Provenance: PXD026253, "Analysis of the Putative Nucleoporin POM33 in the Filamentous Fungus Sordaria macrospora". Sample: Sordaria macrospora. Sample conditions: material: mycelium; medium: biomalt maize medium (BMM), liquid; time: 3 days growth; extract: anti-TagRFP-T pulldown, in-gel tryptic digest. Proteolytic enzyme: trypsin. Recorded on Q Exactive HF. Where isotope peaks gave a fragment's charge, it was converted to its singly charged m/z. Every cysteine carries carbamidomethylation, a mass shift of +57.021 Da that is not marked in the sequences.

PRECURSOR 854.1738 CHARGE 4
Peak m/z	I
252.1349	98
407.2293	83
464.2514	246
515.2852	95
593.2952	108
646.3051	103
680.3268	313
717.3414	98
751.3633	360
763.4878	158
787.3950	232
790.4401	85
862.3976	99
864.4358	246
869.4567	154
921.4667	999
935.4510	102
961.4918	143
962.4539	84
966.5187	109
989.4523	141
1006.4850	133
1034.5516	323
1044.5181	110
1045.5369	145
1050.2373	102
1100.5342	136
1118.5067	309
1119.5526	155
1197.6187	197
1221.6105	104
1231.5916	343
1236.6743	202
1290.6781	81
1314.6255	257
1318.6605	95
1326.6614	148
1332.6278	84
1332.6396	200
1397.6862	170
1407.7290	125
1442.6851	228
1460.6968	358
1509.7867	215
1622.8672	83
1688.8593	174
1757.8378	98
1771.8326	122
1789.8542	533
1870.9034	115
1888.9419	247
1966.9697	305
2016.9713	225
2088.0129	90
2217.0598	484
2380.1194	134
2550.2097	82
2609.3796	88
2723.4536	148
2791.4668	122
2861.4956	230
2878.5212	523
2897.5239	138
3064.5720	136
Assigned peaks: y3+ = 407.2293, y4+ = 464.2514, y5+ = 593.2952, y6+ = 680.3268, y7+ = 751.3633, y9+ = 921.4667, y10+ = 1034.5516, y11+ = 1197.6187, y12+ = 1326.6614, y13+ = 1397.6862, b8+ = 989.4523, b9+ = 1118.5067, b10+ = 1231.5916, b11+ = 1332.6396, b12+ = 1460.6968, b13++ = 787.3950, b15+ = 1789.8542, b16+ = 1888.9419, b17+ = 2016.9713, b18+ = 2088.0129, b18++ = 1044.5181, b19+ = 2217.0598, b20+ = 2380.1194, b22+ = 2550.2097, b11-H2O+ = 1314.6255, b12-H2O+ = 1442.6851, b15-H2O+ = 1771.8326, b16-H2O+ = 1870.9034, b19-NH3++ = 1100.5342
Possible peptides: {"LHLDHCNVELTQLTDVQAEYLGLASEGPYK": 0.99}
Molecular formula: C150H233N39O50S | Precursor mass error: +1.5 ppm | Share of listed intensity explained: 59% | Cleavages seen: 19 of 29 | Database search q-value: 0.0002 | Protein match: Adenosylhomocysteinase (SMACR_03032, A0A8S8ZTV9) | Taxon: Sordaria macrospora | Neutral mass: 3412.666 Da